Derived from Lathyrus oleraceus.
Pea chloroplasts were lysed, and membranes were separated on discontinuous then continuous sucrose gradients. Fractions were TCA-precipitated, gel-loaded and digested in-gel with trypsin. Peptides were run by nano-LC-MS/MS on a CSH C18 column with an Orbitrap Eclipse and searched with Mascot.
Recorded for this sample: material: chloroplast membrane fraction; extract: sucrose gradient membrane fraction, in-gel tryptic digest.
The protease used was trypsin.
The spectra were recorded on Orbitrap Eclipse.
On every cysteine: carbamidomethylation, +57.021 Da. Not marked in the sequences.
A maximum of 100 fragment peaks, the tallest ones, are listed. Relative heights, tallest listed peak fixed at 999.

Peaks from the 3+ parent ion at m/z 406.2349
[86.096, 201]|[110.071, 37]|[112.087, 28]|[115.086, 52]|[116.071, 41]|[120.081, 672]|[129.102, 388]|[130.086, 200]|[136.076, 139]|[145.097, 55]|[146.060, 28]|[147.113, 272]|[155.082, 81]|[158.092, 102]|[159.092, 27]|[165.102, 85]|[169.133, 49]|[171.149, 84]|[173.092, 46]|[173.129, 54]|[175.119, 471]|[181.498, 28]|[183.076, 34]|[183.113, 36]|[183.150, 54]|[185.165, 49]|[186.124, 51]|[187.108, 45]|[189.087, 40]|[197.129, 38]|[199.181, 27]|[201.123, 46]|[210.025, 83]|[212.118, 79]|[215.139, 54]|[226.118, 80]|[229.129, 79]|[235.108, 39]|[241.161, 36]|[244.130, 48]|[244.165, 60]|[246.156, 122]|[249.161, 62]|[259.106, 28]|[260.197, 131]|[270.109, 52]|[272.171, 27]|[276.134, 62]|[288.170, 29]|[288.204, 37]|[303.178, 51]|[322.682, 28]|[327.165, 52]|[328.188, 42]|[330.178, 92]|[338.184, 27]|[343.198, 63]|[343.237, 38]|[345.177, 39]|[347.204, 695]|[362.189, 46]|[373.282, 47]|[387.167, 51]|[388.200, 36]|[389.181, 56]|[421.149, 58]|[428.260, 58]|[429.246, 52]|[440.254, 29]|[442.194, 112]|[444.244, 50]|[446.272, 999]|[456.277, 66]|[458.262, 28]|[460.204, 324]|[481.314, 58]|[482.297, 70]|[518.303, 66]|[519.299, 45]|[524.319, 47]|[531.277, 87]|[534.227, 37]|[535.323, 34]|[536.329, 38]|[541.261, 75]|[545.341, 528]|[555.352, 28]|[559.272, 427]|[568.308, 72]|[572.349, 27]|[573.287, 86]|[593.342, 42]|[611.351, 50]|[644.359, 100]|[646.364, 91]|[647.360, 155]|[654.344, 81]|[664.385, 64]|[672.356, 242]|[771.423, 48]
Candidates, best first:
- DTKDVLVVTAR: 0.98
Modifications: none; Theoretical neutral mass: 1215.6823 Da; Error: +0.5 ppm; Explained intensity: 53%; Observed mass: 1215.683 Da
Fragment matches:
- 446.272: y4
- 347.204: y3
- 545.341: y5
- 175.119: y1
- 559.272: b5
- 460.204: b4
- 672.356: b6
- 86.096: immonium L/I
- 246.156: y2
- 442.194: b4-H2O
- 158.092: y1-NH3
- 644.359: a6
- 330.178: y3-NH3
- 531.277: a5
- 165.102: y3-H2O^2+
- 654.344: b6-H2O
- 229.129: y2-NH3
- 541.261: b5-H2O
- 343.198: int(KDV)
- 428.260: y4-H2O
- 173.129: int(VT-CO)
- 429.246: y4-NH3
- 327.165: b3-H2O
- 444.244: int(TKDV)
- 771.423: b7
- 244.130: int(KD)
- 173.092: b3^2+
- 201.123: int(VT)
- 328.188: int(DVL)
- 189.087: a2
- 345.177: b3
- 183.113: int(VT-H2O)
- 112.087: immonium R-NH3